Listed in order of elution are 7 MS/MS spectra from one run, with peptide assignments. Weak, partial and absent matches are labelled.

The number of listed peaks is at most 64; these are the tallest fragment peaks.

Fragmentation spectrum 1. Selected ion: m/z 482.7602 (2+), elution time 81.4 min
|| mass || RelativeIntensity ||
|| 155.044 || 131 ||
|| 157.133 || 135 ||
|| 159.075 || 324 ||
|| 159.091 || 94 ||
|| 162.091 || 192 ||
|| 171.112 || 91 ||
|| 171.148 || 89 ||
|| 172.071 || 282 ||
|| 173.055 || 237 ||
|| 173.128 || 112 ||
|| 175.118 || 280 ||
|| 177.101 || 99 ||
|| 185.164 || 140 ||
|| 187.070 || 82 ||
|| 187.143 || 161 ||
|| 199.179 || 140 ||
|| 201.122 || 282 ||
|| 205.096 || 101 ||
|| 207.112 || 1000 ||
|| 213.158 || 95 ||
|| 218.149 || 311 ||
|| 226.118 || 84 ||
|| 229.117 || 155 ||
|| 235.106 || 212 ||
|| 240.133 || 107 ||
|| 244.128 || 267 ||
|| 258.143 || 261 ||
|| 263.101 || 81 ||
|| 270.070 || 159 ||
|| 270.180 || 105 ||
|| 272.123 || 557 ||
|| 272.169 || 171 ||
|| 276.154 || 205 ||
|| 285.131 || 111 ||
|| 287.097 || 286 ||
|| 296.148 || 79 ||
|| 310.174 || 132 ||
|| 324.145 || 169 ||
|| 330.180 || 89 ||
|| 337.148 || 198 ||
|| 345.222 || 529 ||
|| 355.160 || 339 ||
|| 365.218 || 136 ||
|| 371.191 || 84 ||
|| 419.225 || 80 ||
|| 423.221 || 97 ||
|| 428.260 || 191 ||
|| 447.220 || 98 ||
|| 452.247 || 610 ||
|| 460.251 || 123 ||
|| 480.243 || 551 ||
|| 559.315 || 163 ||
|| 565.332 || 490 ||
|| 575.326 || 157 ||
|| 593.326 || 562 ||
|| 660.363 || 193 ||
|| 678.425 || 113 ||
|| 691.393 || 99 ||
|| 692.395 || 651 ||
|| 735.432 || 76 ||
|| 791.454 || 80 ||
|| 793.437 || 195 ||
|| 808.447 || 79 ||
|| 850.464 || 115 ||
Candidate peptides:
* DGVVLGFEK via the M+1 peak [99%]
Elemental formula: C44H70N10O14 | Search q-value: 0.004 | Observed mass: 963.506 Da (M+1 peak) | Residues whose order the peaks leave open: D1-G2, E8-K9
Peaks accounted for: 276.154 = y2; 423.221 = y3; 480.243 = y4; 593.326 = y5; 692.395 = y6; 173.055 = b2; 272.123 = b3; 371.191 = b4; 258.143 = y2-H2O; 155.044 = b2-H2O; 244.128 = a3; 270.180 = internal VLG; 447.220 = internal LGFE

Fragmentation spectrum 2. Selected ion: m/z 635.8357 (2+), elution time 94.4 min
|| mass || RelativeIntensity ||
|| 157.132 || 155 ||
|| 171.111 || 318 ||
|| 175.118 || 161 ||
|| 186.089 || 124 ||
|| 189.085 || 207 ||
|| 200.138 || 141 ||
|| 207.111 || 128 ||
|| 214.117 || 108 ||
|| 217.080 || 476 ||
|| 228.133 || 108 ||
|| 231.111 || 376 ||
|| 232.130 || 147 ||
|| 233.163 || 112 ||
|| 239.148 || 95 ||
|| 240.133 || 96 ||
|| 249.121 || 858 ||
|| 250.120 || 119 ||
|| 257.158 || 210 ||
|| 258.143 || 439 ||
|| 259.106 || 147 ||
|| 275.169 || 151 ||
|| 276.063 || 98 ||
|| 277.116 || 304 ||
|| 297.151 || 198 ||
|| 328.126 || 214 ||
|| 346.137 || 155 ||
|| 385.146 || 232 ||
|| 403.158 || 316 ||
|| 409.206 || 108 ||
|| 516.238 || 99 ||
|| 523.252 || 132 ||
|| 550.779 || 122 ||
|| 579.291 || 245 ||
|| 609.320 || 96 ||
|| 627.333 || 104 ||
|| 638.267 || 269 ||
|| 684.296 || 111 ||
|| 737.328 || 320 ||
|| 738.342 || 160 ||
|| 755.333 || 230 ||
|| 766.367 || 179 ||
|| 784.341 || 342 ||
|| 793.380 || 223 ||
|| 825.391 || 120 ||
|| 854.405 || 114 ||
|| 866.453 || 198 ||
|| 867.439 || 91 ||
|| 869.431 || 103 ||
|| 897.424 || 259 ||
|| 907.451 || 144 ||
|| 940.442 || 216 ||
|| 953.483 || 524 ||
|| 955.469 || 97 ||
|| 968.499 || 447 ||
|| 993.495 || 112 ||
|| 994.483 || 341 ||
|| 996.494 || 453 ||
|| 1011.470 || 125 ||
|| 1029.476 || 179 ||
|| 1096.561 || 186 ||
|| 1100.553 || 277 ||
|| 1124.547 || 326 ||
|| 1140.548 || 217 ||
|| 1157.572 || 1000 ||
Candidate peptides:
* IGFSEVELVQK with a sodium ion in place of a proton (+21.982 Da); the site is not settled [90%]
Observed mass: 1269.657 Da
Peaks accounted for: 275.169 = y2; 866.453 = y7; 953.483 = y8; 1100.553 = y9; 550.779 = y9^2; 1157.572 = y10; 579.291 = y10^2; 171.111 = b2; 784.341 = b7; 897.424 = b8; 996.494 = b9; 1124.547 = b10; 257.158 = y2-H2O; 258.143 = y2-NH3; 1140.548 = y10-NH3; 869.431 = a8; 968.499 = a9; 1096.561 = a10

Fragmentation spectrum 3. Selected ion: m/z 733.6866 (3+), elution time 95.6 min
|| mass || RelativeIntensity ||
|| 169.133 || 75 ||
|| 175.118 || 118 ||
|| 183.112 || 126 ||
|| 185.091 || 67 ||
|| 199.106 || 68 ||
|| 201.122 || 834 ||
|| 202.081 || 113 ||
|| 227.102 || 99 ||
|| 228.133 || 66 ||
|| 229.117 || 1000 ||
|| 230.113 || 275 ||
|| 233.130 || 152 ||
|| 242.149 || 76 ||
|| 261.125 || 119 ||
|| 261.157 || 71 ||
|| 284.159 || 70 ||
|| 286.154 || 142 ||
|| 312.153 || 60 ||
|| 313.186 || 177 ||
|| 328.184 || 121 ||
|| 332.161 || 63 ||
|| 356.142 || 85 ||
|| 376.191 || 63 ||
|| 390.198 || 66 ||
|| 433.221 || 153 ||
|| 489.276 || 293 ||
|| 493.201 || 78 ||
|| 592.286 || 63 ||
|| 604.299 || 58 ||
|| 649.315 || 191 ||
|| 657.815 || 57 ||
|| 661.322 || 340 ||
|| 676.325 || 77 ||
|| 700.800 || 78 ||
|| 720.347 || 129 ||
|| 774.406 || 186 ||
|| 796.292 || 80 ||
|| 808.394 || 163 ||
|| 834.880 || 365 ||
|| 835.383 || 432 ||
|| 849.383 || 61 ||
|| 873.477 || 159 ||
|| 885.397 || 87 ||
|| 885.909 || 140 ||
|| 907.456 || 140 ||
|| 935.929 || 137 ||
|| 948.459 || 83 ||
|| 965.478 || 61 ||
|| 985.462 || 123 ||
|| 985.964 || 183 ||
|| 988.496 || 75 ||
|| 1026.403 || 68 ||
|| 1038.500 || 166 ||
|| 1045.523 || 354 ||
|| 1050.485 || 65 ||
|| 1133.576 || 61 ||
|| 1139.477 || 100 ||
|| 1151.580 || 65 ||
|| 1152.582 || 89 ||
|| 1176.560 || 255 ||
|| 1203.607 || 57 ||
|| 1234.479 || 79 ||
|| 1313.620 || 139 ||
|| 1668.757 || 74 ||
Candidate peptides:
* VEVITPEDHMGDVIGDINSR via the M+3 peak [90%]
Elemental formula: C92H150N26O34S | Observed mass: 2198.038 Da (M+3 peak) | Residues whose order the peaks leave open: V1-E2, I4-D8, N18-S19
Peaks accounted for: 175.118 = y1; 376.191 = y3; 489.276 = y4; 604.299 = y5; 661.322 = y6; 774.406 = y7; 873.477 = y8; 988.496 = y9; 1045.523 = y10; 1176.560 = y11; 1313.620 = y12; 229.117 = b2; 328.184 = b3; 201.122 = a2; 199.106 = internal TP; 202.081 = internal NS; 227.102 = internal PE; 228.133 = internal IN

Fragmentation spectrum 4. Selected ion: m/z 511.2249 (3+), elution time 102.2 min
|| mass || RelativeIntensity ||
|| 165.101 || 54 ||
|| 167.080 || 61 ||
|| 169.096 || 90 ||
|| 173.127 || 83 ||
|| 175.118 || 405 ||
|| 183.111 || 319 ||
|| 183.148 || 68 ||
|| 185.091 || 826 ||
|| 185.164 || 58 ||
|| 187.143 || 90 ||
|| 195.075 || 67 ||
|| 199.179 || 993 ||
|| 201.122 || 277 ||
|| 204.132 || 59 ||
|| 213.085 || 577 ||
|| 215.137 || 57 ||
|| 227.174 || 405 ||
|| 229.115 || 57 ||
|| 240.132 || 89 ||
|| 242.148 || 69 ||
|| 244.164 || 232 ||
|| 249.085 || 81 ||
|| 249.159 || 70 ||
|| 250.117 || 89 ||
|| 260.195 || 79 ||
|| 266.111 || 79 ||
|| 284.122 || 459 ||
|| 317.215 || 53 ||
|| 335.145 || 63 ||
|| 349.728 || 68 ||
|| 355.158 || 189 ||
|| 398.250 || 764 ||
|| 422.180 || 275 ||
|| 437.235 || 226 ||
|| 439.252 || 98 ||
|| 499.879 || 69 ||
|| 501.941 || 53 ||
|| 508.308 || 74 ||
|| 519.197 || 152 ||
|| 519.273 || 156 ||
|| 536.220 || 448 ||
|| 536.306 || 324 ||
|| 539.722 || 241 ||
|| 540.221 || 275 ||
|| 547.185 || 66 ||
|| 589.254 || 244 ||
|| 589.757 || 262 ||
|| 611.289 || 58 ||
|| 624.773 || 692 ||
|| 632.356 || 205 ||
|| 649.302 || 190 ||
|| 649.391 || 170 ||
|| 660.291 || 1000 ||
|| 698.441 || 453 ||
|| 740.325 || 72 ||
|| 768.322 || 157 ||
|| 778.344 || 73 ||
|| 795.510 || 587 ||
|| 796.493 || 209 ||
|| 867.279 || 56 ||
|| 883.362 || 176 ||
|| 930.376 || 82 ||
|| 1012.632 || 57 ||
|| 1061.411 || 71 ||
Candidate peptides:
* DPAAVM[+15.9949]FEINAC[+57.0215]R with a sodium ion in place of a proton (+21.982 Da); the site is not settled [90%]
Observed mass: 1530.653 Da
Peaks accounted for: 175.118 = y1; 335.145 = y2; 539.722 = y8^2; 589.254 = y9^2; 624.773 = y10^2; 660.291 = y11^2; 213.085 = b2; 284.122 = b3; 355.158 = b4; 1061.411 = y8-NH3; 195.075 = b2-H2O; 266.111 = b3-H2O; 185.091 = a2; 240.132 = internal PAA; 242.148 = internal AAV; 540.221 = y8^2+i; 589.757 = y9^2+i

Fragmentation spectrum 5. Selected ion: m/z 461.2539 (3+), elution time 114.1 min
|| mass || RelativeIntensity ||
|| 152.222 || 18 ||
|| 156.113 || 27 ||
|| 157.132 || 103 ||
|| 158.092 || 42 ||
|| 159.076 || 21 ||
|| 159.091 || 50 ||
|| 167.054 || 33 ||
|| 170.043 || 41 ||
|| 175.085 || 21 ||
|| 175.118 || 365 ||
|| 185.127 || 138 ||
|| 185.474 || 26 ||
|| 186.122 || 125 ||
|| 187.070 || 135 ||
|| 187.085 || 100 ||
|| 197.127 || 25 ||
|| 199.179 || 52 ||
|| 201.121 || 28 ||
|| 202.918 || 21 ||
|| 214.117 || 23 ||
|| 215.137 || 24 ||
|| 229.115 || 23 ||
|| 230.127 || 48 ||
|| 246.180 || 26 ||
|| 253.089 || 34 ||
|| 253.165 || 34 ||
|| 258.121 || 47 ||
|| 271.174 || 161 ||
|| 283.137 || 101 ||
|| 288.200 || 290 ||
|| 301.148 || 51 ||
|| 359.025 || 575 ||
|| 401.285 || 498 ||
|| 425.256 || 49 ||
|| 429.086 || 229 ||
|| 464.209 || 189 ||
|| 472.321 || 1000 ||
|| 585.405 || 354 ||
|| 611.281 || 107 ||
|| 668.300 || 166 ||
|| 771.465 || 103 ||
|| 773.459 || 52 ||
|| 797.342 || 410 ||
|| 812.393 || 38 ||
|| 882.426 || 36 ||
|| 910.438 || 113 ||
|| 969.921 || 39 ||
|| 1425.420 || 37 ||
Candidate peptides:
* KGDYFGELALIR [99%]
Elemental formula: C64H100N16O18 | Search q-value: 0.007 | Observed mass: 1380.740 Da | Specificity: one end was not made by the enzyme | Residues whose order the peaks leave open: K1-G2
Peaks accounted for: 175.118 = y1; 288.200 = y2; 401.285 = y3; 472.321 = y4; 585.405 = y5; 771.465 = y7; 186.122 = b2; 301.148 = b3; 464.209 = b4; 611.281 = b5; 668.300 = b6; 797.342 = b7; 158.092 = y1-NH3; 271.174 = y2-NH3; 283.137 = b3-H2O; 157.132 = internal LA-CO; 159.076 = internal GE-CO; 185.127 = internal LA; 187.070 = internal GE

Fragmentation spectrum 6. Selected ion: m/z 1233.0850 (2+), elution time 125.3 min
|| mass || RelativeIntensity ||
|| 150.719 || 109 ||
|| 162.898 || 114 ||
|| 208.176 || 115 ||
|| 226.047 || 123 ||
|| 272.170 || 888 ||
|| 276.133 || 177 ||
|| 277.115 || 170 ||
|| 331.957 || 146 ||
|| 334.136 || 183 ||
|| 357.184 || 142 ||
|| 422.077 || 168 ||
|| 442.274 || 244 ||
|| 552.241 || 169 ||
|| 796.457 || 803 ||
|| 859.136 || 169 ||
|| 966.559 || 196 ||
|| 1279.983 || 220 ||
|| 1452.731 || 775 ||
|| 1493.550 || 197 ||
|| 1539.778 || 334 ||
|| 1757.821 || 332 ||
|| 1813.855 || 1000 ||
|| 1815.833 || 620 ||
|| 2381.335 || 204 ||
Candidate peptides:
* FDGFAVAGC[+57.0215]SPEEMGIGPSIAVPR via the M+1 peak [90%]
Elemental formula: C108H166N28O34S2 | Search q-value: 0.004 | Observed mass: 2464.155 Da (M+1 peak) | Residues whose order the peaks leave open: F1-C9, P11-M14, G15-I16, G17-I20, A21-V22, P23-R24
Peaks accounted for: 272.170 = y2; 442.274 = y4; 796.457 = y8; 966.559 = y10; 1452.731 = y14; 1539.778 = y15; 276.133 = internal GFA

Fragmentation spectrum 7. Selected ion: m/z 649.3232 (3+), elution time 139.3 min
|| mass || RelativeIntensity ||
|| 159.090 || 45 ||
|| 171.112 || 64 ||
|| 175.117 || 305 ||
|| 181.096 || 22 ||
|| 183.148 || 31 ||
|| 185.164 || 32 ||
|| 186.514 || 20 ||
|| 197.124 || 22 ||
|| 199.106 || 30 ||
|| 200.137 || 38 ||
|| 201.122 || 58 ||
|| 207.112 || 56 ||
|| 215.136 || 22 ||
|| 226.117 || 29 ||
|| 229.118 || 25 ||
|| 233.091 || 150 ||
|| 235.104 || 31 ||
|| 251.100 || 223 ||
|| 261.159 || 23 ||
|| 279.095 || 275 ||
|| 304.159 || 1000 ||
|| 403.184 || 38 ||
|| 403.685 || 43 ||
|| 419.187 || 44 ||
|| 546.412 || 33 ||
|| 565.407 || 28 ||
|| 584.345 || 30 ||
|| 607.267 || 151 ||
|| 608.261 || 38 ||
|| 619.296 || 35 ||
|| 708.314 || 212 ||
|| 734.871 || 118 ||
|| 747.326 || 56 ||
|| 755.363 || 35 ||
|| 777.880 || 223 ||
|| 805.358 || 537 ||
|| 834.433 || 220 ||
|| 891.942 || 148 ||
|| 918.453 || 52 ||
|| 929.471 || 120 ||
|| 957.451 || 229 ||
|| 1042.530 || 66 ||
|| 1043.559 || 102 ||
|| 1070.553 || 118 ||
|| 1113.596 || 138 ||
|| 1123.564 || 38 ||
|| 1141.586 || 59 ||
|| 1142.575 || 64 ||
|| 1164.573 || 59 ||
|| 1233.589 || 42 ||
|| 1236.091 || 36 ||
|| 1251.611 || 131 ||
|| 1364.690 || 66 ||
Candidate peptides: no peptide assigned
Observed mass: 1944.948 Da

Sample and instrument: The protease here was trypsin. For these measurements the instrument was Q Exactive and fragmentation was done by HCD.